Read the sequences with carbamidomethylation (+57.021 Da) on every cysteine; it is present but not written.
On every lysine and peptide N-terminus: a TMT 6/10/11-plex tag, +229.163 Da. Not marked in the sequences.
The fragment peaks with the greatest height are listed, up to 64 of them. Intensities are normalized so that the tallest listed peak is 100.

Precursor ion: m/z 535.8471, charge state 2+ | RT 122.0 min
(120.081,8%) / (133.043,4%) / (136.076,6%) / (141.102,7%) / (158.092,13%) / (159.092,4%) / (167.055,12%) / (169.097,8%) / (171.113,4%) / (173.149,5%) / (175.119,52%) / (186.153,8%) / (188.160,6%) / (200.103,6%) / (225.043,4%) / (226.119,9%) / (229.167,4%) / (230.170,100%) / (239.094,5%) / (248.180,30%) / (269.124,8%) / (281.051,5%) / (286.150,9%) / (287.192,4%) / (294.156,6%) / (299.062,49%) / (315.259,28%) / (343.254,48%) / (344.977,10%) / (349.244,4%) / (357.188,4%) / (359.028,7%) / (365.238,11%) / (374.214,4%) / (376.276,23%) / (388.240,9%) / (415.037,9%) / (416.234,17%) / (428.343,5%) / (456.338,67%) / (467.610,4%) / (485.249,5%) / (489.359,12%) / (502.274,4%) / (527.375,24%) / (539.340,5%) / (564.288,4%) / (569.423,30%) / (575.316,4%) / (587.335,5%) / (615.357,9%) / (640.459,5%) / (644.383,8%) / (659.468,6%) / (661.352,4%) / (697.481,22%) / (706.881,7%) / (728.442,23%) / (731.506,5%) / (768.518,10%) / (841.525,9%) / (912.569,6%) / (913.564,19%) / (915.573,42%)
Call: ILIQAQR [high]; alternatively ILLQAQR [very low]
The sequence fits with Ile and with Leu.
Mods: only the fixed ones; Molecular formula: C45[13C]4H88N13[15N]O12; Calculated mass: 1069.6811 Da; Cleavages seen: 6 of 6; Precursor neutral mass: 1069.680 Da; Stretches of unproven order: none
Annotated peaks, assuming the first: 158.092 (y1-NH3), 175.119 (y1), 230.170 (cleaved tag), 286.150 (y2-NH3), 315.259 (a1), 343.254 (b1), 357.188 (y3-NH3), 374.214 (y3), 428.343 (a2), 456.338 (b2), 485.249 (y4-NH3), 502.274 (y4), 569.423 (b3), 615.357 (y5), 697.481 (b4), 728.442 (y6), 768.518 (b5)

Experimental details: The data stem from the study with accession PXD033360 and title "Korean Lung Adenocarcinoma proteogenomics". The biological material was derived from Homo sapiens. Sample conditions: material: lung tissue; clinical group: never-smoker lung adenocarcinoma without EGFR or ALK alteration; extract: tryptic peptides, high-pH reversed-phase fraction, global proteome; fraction: 22. The proteins underwent trypsin digestion. Instrument and fragmentation method: Q Exactive, HCD.